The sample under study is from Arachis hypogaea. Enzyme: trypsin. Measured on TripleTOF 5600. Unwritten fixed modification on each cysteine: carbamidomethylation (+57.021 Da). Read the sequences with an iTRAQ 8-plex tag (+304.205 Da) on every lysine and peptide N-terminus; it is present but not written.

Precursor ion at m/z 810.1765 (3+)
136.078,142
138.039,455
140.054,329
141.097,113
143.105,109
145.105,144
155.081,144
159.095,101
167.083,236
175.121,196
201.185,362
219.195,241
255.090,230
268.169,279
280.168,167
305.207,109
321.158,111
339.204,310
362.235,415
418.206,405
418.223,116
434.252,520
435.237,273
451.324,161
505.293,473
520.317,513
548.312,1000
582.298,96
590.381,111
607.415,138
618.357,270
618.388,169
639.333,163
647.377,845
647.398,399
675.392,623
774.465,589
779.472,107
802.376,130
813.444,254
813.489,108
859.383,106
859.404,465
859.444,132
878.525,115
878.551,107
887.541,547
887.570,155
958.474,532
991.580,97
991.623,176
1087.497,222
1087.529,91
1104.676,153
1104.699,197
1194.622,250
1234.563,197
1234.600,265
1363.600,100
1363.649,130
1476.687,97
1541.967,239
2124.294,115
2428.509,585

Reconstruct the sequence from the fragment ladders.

Since the precursor at m/z 810.1765 has charge 3+, its neutral mass is 2427.508 Da.

y fragments, read from the C-terminus, starting with one water and one proton (19.018):
y1 451.324: +432.306 = K(+304.21)
y2 607.415: +156.091 = R
y4 779.472: +172.057 = a mass that would fit D + G
y5 878.525: +99.053 = V
y6 991.623: +113.098 = L/I
y7 1104.699: +113.076 = L/I
y(n) 1541.967: +437.268 = a gap of unknown composition
Gap from the last y ion to MH+: 886.55 = a gap of unknown composition

b series, N-terminal end first, starting from the mass of a proton (1.007):
b1 434.252: +433.245 = E with the terminal +304.21
b2 505.293: +71.041 = A
b3 618.388: +113.095 = L/I
b4 675.392: +57.004 = G
b5 774.465: +99.073 = V
b6 887.541: +113.076 = L/I

Partial sequence: EALGVL[437.268 Da]LLV[172.057 Da]RK. I and L are not distinguished.

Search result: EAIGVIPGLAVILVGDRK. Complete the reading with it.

Gap 437.268 -> PGLAV (437.264)
Gap 172.057 -> GD (172.048)
Peptide mass: 2427.504 Da (calculated).

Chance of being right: 99%
Assignments: int. PGLA = 339.20, b1 = 434.25, y1 = 451.32, b2 = 505.29, a3 = 590.38, y2 = 607.42, b3 = 618.39, a4 = 647.40, b4 = 675.39, b5 = 774.47, y4 = 779.47, y5 = 878.53, b6 = 887.54, y6 = 991.62, y7 = 1104.70, y12 = 1541.97, prec = 2428.51